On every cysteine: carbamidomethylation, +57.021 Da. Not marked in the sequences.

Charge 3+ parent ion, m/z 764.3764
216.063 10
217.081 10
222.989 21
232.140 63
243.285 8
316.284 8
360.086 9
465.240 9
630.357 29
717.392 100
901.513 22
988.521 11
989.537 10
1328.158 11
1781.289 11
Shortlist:
1. GILSEVDTDNMQSAISGILDGR	weak
Precursor neutral mass: 2290.107 Da
Interpreted peaks:
216.063 10 ?
217.081 10 int SE
222.989 21 ?
232.140 63 y(2)
243.285 8 ?
316.284 8 ?
360.086 9 ?
465.240 9 ?
630.357 29 y(6)
717.392 100 y(7)
901.513 22 y(9)
988.521 11 ?
989.537 10 ?
1328.158 11 ?
1781.289 11 ?

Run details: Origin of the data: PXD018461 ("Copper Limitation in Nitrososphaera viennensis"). Sample species: Nitrososphaera viennensis EN76. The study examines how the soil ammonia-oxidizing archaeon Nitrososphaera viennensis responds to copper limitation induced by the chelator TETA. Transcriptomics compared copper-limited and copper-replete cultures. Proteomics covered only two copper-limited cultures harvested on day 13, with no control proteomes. Recorded for this sample: strain: EN76; material: cells; treatment: copper limitation (TETA chelator); time: 13 days; extract: TRIzol protein extract. Digestion protease: trypsin. The mass spectrometer used for acquisition was Q Exactive Plus. These are deconvoluted peaks, so an ion of higher charge, the precursor included, can appear at its 1+ m/z.